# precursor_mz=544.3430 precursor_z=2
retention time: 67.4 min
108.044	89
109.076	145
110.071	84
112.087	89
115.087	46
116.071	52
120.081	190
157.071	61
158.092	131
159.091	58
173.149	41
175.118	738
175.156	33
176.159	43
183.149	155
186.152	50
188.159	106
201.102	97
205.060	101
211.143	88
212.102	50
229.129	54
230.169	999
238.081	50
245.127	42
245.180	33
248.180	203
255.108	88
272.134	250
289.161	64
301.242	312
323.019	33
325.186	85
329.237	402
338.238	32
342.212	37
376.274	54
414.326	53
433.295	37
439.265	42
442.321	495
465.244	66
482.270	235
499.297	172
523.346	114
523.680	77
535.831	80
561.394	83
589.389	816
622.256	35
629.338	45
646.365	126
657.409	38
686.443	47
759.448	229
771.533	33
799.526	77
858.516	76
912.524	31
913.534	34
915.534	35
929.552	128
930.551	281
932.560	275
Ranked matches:
* [TMT6plex]-VLFPINR, probability 0.99
Modified residues: a TMT 6/10/11-plex tag on the N-terminus; Theoretical neutral mass: 1086.6753 Da; Share of listed intensity explained: 67%; Cleavages seen: 6 of 6; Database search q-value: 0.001; Order not shown by the fragments: none
Assignments: imm. R-NH3 (112.087), imm. F (120.081), y1-NH3 (158.092), y1 (175.118), int(PI-CO) (183.149), int(PI) (211.143), intact tag (230.169), int(FP) (245.127), y2-NH3 (272.134), y2 (289.161), a1 (301.242), int(PIN) (325.186), b1 (329.237), a2 (414.326), b2 (442.321), y4-NH3 (482.270), y4 (499.297), prec-NH3++ (535.831), a3 (561.394), b3 (589.389), y5-NH3 (629.338), y5 (646.365), b4 (686.443), y6 (759.448), a5 (771.533), b5 (799.526)

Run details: Sample from Mus musculus. The sample: material: CD4+ T cell blasts; extract: streptavidin affinity purification; mixed: p110δ-AviTag vs control pull-down, unstimulated vs TCR-stimulated. Proteins were proteolysed with trypsin. Recorded with HCD fragmentation (instrument: Q Exactive Plus).